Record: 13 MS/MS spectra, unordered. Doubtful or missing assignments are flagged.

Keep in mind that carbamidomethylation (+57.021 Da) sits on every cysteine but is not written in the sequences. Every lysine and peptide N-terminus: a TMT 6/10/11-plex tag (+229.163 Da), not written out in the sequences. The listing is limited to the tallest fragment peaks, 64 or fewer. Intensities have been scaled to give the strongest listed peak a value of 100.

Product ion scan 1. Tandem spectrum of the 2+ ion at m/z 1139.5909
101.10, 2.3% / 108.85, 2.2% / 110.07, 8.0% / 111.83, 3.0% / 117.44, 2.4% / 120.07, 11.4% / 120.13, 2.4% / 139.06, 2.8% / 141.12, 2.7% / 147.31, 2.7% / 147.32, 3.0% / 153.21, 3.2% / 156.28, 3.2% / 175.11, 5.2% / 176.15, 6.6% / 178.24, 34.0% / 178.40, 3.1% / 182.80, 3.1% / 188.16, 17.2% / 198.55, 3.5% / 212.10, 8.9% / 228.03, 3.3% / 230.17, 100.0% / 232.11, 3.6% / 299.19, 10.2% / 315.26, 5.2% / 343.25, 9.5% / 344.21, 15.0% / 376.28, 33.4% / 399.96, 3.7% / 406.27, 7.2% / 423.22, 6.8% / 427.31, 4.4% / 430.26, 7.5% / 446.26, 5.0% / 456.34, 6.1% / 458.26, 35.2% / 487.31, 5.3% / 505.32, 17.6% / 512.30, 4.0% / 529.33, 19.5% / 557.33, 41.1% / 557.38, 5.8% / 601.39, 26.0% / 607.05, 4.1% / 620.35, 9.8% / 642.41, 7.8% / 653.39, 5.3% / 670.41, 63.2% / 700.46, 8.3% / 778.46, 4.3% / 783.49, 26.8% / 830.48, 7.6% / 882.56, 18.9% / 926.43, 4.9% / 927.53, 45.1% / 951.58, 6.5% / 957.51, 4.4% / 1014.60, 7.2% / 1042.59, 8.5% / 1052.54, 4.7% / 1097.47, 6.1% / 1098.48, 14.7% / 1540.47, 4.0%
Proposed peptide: unassigned
Observed mass: 2277.167 Da

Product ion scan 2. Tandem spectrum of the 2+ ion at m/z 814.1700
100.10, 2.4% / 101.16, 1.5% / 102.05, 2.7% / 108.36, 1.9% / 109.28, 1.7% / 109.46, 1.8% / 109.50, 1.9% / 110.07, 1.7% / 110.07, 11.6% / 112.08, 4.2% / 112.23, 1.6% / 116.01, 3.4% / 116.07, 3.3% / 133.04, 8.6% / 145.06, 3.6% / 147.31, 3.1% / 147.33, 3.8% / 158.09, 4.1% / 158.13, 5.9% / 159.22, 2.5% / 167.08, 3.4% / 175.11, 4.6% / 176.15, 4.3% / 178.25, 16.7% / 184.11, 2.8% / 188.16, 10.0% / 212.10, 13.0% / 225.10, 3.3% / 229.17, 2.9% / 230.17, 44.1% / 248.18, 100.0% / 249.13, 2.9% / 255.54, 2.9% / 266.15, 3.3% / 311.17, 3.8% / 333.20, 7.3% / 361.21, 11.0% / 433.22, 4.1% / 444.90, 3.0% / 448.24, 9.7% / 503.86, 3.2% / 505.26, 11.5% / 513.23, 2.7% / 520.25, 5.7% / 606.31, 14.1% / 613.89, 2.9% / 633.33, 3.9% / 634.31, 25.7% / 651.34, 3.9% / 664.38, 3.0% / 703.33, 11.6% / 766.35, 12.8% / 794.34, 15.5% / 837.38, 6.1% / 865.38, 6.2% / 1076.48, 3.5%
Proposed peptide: no confident match
Observed mass: 1626.325 Da

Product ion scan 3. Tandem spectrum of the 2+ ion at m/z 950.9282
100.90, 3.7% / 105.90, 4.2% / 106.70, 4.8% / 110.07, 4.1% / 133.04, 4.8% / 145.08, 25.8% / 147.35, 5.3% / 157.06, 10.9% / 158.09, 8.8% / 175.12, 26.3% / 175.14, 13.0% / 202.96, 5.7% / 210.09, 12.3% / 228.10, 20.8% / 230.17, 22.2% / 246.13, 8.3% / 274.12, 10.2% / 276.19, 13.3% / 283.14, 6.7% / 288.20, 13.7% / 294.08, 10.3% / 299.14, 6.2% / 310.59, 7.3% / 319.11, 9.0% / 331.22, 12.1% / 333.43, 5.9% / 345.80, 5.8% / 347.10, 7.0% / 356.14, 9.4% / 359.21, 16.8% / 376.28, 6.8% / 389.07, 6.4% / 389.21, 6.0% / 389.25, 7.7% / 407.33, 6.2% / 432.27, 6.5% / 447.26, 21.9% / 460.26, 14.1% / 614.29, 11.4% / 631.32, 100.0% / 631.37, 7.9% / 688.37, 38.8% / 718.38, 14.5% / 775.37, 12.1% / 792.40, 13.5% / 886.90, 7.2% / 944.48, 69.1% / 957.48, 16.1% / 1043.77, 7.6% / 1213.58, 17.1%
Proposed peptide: no reliable match
Observed mass: 1899.842 Da

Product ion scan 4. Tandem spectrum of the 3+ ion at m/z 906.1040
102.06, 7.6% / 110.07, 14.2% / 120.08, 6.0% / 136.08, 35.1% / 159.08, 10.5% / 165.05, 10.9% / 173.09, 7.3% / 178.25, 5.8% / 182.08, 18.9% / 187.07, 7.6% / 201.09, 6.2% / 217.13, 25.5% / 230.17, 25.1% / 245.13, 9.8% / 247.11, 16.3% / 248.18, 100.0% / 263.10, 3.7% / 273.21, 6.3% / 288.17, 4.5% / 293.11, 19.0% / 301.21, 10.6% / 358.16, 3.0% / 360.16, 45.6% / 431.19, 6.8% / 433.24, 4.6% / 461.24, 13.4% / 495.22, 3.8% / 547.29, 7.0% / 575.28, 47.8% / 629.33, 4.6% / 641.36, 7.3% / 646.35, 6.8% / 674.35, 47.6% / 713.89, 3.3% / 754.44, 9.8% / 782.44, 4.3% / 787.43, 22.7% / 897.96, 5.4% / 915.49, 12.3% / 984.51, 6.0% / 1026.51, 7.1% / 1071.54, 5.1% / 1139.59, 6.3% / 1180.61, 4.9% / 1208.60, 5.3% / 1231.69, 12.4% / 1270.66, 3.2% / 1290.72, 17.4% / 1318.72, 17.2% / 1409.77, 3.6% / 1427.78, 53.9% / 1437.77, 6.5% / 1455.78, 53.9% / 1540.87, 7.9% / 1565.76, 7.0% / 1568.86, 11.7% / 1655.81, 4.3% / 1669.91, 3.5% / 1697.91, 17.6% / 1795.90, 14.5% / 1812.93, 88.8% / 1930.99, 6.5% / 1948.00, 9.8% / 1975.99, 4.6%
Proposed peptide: no peptide assigned
Observed mass: 2715.290 Da

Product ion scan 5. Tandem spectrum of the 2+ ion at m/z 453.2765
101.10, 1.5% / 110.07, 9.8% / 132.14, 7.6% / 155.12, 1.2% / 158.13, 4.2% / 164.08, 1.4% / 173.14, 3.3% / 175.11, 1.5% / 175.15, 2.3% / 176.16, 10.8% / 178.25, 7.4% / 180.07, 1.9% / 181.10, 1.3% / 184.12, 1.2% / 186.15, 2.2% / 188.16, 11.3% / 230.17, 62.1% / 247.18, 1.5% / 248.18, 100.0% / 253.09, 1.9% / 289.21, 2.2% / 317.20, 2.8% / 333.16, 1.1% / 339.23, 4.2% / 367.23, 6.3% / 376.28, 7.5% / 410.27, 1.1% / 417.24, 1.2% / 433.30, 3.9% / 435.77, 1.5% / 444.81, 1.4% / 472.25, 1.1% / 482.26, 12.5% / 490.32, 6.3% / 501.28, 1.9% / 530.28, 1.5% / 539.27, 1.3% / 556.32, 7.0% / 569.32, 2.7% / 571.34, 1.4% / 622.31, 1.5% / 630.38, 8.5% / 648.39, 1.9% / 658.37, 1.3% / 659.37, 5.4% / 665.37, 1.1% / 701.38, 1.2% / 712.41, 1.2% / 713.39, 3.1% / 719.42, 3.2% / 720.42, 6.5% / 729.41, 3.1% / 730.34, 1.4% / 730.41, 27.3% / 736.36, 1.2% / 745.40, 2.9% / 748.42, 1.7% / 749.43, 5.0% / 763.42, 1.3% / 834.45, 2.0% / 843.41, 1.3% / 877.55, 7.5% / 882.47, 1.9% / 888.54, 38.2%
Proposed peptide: none found
Observed mass: 904.538 Da

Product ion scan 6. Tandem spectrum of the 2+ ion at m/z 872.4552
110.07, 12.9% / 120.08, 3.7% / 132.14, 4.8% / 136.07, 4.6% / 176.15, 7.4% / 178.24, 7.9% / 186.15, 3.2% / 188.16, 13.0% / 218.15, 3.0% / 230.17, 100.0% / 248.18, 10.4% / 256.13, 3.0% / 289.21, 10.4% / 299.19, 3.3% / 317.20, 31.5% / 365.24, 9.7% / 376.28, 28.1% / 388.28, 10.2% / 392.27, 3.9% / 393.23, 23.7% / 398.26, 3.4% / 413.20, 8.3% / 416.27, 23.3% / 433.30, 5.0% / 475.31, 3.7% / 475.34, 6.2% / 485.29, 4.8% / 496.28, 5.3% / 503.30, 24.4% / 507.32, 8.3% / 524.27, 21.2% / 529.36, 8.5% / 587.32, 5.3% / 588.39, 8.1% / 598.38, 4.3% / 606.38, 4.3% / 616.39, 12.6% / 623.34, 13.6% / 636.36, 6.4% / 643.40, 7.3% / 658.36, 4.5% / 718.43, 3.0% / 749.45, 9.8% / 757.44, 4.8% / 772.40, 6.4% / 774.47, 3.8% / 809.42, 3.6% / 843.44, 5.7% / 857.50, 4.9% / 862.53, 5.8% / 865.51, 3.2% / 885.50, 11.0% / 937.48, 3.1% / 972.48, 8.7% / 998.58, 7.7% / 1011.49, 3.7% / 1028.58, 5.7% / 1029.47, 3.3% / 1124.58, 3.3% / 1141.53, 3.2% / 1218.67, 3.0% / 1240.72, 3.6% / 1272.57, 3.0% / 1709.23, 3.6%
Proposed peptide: no peptide assigned
Observed mass: 1742.896 Da

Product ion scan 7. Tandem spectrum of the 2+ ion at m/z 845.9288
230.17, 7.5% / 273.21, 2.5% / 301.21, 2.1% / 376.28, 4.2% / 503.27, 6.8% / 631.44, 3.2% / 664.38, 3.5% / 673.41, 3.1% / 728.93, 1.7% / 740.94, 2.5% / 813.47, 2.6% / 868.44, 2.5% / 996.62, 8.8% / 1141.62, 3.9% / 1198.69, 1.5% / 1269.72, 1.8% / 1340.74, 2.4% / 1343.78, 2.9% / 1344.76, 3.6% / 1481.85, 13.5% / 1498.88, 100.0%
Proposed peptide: no peptide assigned
Observed mass: 1689.843 Da

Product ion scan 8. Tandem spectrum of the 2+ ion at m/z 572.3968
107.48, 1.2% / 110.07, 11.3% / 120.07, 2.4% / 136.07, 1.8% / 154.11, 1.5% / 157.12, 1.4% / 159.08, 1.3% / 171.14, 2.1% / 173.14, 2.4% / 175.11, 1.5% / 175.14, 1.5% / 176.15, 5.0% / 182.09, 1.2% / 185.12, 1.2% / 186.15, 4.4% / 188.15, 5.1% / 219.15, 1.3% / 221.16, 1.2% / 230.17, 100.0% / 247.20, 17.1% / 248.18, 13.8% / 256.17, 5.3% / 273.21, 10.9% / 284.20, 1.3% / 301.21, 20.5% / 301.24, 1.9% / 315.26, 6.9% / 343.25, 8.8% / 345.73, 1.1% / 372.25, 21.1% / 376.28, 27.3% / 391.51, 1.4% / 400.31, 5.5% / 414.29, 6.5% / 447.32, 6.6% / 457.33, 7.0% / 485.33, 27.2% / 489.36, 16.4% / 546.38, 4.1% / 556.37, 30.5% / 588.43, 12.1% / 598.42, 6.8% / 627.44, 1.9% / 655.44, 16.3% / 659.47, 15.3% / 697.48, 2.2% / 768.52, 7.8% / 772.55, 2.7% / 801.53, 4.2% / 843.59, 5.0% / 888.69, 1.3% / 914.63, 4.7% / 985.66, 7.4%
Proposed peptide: AALAVLK 95%
Backbone bonds with an ion: 6 of 6 | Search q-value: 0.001 | Observed mass: 1142.779 Da
Labelled peaks:
107.48, 1.2% = ? / 110.07, 11.3% = ? / 120.07, 2.4% = ? / 136.07, 1.8% = ? / 154.11, 1.5% = ? / 157.12, 1.4% = ? / 159.08, 1.3% = ? / 171.14, 2.1% = ? / 173.14, 2.4% = ? / 175.11, 1.5% = ? / 175.14, 1.5% = ? / 176.15, 5.0% = ? / 182.09, 1.2% = ? / 185.12, 1.2% = ? / 186.15, 4.4% = ? / 188.15, 5.1% = ? / 219.15, 1.3% = ? / 221.16, 1.2% = ? / 230.17, 100.0% = cleaved tag / 247.20, 17.1% = ? / 248.18, 13.8% = ? / 256.17, 5.3% = ALA internal / 273.21, 10.9% = a1 / 284.20, 1.3% = ? / 301.21, 20.5% = b1 / 301.24, 1.9% = ? / 315.26, 6.9% = ? / 343.25, 8.8% = ? / 345.73, 1.1% = ? / 372.25, 21.1% = b2 / 376.28, 27.3% = y1 / 391.51, 1.4% = ? / 400.31, 5.5% = ? / 414.29, 6.5% = ? / 447.32, 6.6% = ? / 457.33, 7.0% = a3 / 485.33, 27.2% = b3 / 489.36, 16.4% = y2 / 546.38, 4.1% = ? / 556.37, 30.5% = b4 / 588.43, 12.1% = y3 / 598.42, 6.8% = ? / 627.44, 1.9% = a5 / 655.44, 16.3% = b5 / 659.47, 15.3% = y4 / 697.48, 2.2% = ? / 768.52, 7.8% = b6 / 772.55, 2.7% = y5 / 801.53, 4.2% = ? / 843.59, 5.0% = y6 / 888.69, 1.3% = ? / 914.63, 4.7% = ? / 985.66, 7.4% = ?

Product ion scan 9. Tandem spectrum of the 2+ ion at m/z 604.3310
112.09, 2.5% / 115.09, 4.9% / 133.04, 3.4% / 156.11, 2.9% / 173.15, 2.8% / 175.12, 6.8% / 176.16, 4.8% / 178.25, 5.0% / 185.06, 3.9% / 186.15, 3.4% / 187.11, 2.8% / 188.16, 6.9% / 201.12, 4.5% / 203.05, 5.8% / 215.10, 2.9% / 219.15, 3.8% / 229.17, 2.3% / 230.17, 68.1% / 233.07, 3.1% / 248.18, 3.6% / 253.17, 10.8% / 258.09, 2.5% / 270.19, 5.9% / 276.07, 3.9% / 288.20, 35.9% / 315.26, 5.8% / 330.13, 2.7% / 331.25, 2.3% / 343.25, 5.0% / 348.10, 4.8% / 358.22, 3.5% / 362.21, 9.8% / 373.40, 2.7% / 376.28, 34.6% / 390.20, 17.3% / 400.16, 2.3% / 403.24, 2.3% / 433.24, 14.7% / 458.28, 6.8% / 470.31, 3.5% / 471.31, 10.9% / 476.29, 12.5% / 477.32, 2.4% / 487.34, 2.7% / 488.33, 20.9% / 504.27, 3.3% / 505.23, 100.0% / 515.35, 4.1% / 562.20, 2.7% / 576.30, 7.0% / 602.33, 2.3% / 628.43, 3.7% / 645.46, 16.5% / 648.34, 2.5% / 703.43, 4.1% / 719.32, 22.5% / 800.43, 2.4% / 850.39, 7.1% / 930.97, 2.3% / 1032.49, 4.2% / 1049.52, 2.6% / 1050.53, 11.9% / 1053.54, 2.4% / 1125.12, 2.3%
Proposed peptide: no confident match
Observed mass: 1206.647 Da

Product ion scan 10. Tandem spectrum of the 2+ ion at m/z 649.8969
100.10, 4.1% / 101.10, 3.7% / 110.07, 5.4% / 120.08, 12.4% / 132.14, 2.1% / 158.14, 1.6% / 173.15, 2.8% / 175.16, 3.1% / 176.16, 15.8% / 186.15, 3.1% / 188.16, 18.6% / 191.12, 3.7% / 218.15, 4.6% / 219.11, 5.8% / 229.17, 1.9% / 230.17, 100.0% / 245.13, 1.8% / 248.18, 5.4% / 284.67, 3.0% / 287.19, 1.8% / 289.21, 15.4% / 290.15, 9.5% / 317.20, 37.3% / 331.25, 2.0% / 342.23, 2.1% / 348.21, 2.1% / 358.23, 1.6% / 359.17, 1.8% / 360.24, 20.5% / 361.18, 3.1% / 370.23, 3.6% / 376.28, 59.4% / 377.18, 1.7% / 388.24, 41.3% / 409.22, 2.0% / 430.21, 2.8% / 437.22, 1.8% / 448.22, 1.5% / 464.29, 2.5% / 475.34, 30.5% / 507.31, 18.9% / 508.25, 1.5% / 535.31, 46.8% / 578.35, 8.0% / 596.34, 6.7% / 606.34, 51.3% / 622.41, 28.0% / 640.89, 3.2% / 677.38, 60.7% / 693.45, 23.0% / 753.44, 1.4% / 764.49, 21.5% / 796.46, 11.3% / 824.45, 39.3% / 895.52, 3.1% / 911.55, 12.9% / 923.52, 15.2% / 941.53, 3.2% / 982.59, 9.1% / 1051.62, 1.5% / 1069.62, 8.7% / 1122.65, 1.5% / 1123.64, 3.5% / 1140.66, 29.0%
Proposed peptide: unassigned
Observed mass: 1297.779 Da

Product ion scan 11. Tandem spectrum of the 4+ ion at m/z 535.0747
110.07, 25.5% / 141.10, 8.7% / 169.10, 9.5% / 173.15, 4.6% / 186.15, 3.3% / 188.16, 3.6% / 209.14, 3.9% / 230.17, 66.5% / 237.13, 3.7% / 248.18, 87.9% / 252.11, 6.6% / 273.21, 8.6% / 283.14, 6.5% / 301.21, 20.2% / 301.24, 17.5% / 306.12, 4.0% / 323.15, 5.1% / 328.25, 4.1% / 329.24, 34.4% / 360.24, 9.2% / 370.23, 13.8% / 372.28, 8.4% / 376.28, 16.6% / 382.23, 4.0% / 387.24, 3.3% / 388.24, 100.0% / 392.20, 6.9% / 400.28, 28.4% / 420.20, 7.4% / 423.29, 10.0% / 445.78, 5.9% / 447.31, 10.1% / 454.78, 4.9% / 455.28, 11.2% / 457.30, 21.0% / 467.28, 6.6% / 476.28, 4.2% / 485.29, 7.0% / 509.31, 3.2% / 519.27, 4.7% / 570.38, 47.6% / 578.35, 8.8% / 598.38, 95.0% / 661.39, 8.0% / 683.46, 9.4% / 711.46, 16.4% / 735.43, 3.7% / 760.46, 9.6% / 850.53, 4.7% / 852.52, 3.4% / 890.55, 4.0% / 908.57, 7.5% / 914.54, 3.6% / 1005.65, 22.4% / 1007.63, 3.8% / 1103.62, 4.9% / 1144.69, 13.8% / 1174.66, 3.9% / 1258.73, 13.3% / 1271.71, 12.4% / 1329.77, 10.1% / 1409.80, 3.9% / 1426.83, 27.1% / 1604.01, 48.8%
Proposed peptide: not identified
Observed mass: 2136.270 Da

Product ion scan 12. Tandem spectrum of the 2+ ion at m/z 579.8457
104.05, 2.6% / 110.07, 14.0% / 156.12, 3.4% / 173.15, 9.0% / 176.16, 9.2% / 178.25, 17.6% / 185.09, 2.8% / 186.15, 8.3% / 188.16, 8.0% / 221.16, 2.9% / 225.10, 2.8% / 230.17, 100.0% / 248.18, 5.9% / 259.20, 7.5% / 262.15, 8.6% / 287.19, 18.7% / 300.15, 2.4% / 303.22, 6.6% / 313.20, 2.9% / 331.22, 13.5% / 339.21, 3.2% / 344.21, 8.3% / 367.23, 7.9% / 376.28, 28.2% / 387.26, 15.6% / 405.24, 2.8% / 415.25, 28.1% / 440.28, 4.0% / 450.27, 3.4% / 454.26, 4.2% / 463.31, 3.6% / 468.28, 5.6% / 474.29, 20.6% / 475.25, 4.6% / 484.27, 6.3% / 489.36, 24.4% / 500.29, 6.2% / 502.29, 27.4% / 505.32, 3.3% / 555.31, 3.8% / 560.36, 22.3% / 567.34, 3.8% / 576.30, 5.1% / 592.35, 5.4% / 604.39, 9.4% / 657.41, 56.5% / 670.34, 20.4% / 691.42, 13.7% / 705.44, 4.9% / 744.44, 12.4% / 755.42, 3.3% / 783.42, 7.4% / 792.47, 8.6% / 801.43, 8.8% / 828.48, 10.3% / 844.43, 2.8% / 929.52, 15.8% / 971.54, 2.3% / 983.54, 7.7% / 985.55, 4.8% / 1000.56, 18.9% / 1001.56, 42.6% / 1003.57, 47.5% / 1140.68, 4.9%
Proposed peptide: GQSPPSK 90%
Backbone bonds with an ion: 6 of 6 | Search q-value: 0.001 | Source protein: Misshapen-like kinase 1 (MINK1, Q8N4C8) | Protein's organism: Homo sapiens | Observed mass: 1157.677 Da
Labelled peaks:
104.05, 2.6% = ? / 110.07, 14.0% = ? / 156.12, 3.4% = ? / 173.15, 9.0% = ? / 176.16, 9.2% = ? / 178.25, 17.6% = ? / 185.09, 2.8% = ? / 186.15, 8.3% = ? / 188.16, 8.0% = ? / 221.16, 2.9% = ? / 225.10, 2.8% = ? / 230.17, 100.0% = cleaved tag / 248.18, 5.9% = ? / 259.20, 7.5% = a1 / 262.15, 8.6% = ? / 287.19, 18.7% = b1 / 300.15, 2.4% = ? / 303.22, 6.6% = ? / 313.20, 2.9% = ? / 331.22, 13.5% = ? / 339.21, 3.2% = ? / 344.21, 8.3% = ? / 367.23, 7.9% = ? / 376.28, 28.2% = y1 / 387.26, 15.6% = a2 / 405.24, 2.8% = ? / 415.25, 28.1% = b2 / 440.28, 4.0% = ? / 450.27, 3.4% = ? / 454.26, 4.2% = ? / 463.31, 3.6% = y2 / 468.28, 5.6% = ? / 474.29, 20.6% = a3 / 475.25, 4.6% = ? / 484.27, 6.3% = b3-H2O / 489.36, 24.4% = ? / 500.29, 6.2% = ? / 502.29, 27.4% = b3 / 505.32, 3.3% = ? / 555.31, 3.8% = ? / 560.36, 22.3% = y3 / 567.34, 3.8% = ? / 576.30, 5.1% = ? / 592.35, 5.4% = ? / 604.39, 9.4% = ? / 657.41, 56.5% = y4 / 670.34, 20.4% = ? / 691.42, 13.7% = ? / 705.44, 4.9% = ? / 744.44, 12.4% = y5 / 755.42, 3.3% = a6 / 783.42, 7.4% = b6 / 792.47, 8.6% = ? / 801.43, 8.8% = ? / 828.48, 10.3% = ? / 844.43, 2.8% = ? / 929.52, 15.8% = ? / 971.54, 2.3% = ? / 983.54, 7.7% = ? / 985.55, 4.8% = ? / 1000.56, 18.9% = ? / 1001.56, 42.6% = ? / 1003.57, 47.5% = ? / 1140.68, 4.9% = ?

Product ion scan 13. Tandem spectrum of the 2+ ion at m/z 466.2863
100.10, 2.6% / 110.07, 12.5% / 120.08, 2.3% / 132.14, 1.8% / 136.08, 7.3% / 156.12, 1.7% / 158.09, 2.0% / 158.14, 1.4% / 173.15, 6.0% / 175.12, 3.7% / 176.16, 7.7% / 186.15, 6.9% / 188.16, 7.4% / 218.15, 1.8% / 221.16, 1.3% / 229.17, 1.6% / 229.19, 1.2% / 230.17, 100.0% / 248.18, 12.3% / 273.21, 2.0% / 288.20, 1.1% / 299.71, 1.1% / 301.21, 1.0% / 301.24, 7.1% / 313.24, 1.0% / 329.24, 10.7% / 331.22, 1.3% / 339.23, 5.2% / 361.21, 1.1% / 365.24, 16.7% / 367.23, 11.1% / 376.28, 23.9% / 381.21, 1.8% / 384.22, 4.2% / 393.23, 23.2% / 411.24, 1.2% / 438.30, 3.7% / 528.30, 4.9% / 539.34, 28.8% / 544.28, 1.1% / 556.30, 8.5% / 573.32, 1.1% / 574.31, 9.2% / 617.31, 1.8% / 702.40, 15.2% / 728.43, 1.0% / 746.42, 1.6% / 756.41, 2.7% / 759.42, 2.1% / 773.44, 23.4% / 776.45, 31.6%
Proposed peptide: no confident match
Observed mass: 930.558 Da

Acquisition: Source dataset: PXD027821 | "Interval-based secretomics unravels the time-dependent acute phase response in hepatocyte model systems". Species sampled: Homo sapiens. Proteolytic enzyme: trypsin. The experiment used Q Exactive as its mass spectrometer.